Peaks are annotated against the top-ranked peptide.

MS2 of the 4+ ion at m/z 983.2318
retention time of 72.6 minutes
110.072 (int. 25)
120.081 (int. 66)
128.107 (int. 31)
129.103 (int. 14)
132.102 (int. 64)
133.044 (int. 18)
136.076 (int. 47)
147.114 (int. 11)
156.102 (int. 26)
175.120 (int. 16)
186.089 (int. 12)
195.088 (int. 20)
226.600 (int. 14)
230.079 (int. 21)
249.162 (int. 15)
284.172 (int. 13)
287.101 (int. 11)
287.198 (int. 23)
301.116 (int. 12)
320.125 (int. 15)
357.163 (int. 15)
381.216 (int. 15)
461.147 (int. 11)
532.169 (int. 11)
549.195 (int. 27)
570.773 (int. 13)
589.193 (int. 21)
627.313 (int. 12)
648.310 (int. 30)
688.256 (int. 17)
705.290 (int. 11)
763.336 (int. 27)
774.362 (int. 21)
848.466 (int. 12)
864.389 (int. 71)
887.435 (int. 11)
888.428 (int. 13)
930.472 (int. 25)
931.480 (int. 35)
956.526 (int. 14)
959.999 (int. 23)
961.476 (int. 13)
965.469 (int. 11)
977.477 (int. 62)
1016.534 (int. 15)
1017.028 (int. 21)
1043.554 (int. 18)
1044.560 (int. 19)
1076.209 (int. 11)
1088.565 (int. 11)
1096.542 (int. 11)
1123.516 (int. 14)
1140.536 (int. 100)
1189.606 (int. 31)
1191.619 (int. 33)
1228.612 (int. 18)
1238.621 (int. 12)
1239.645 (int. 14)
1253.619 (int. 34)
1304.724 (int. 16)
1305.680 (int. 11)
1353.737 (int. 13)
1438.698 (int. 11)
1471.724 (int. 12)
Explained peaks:
  147.114 y1
  284.172 y2
  648.310 y5
  763.336 y6
  864.389 y7
  977.477 y8
  1140.536 y9
  570.773 y9²⁺
  1253.619 y10
  627.313 y10²⁺
  1438.698 y12
  320.125 b3
  549.195 b5
  705.290 b7
  959.999 b19²⁺
  1016.534 b20²⁺
  1096.542 b21²⁺
  129.103 y1-H2O
  1123.516 y9-NH3
  532.169 b5-NH3
  589.193 b6-NH3
  688.256 b7-NH3
  186.089 AN internal
  230.079 DN internal
  287.101 GDN internal
  301.116 AND internal
  461.147 C(+57.02)AND internal
  110.072 Imm-H
  120.081 Imm-F
  133.044 Imm-C(cam)
  136.076 Imm-Y
  1017.028 b20²⁺ isotope
ID: FGDNDGVGAEVLLQHPLGVLC(+57.02)ANDGQIYLTDSYNHK, probable, 90%
Modified residues: carbamidomethylation on C21; Chemical formula: C172H261N47O57S; Precursor mass error: +7.4 ppm; Cleavages seen: 15 of 35; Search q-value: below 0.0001; Stretches of unproven order: F1-D3, N4-D5, G6-V7, G8-V19, A22-D24, G25-Q26, S32-N34

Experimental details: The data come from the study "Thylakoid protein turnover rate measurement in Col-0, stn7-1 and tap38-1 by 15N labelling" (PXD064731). This one is from Arabidopsis thaliana. Digestion: trypsin. Spectra were acquired by HCD fragmentation; the instrument was Orbitrap Exploris 240.